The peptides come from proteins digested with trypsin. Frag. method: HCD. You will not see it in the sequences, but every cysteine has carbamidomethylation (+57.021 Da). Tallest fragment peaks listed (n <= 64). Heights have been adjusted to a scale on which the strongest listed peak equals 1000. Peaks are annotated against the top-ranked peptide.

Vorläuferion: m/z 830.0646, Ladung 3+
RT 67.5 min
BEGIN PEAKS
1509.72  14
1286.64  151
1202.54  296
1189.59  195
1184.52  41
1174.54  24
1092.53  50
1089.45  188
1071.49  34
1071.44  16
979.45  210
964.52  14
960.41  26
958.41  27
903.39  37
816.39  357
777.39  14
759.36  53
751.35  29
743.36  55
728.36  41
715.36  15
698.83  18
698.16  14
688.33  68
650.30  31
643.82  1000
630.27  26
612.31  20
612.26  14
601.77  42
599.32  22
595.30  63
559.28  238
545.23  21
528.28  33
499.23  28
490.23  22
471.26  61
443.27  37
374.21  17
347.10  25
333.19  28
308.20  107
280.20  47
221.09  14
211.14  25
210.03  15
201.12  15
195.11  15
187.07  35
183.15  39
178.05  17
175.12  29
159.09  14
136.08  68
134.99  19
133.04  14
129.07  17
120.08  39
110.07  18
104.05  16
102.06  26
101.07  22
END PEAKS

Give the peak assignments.
y(1) +R at 175.12, y(3) +AS at 333.19, y(5) +PE at 559.28, y(6) +E at 688.33, y(7) +A at 759.36, y(8) +G at 816.39, y(9) +Y at 979.45, y(9)^2 at 490.23, y(10) +L at 1092.53, y(11) +P at 1189.59, y(11)^2 at 595.30, y(12) +P at 1286.64, y(12)^2 at 643.82, b(5) at 630.27, b(6) +L at 743.36, b(7) +C at 903.39, b(8) +G at 960.41, b(9) +E at 1089.45, b(10) +L at 1202.54, b(13) +PPL at 1509.72, b(5)-18 at 612.26, b(9)-18 at 1071.44, b(10)-18 at 1184.52, a(6) at 715.36, a(10) at 1174.54, int. GA at 129.07, int. LP-28 at 183.15, int. GE at 187.07, int. PP at 195.11, int. LP at 211.14, int. YG at 221.09, int. LPP at 308.20, int. CGE at 347.10, int. PLY at 374.21, int. PPLY at 471.26, int. PWSQ at 499.23, int. PPLYG at 528.28, int. PPLYGA at 599.32, int. PWSQL at 612.31, Imm-Q at 101.07, Imm-E at 102.06, Imm-M at 104.05, Imm-C(cam) at 133.04, Imm-Y at 136.08, Imm-W at 159.09

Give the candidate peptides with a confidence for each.
MPWSQLCGELPPLYGAEPEASR, 98%

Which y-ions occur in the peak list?
y1, y3, y5, y6, y7, y8, y9, y10, y11 and y12.

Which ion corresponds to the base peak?
The signal at m/z 643.82 is annotated y(12)^2: the last 12 residues (PPLYGAEPEASR), charge 2+.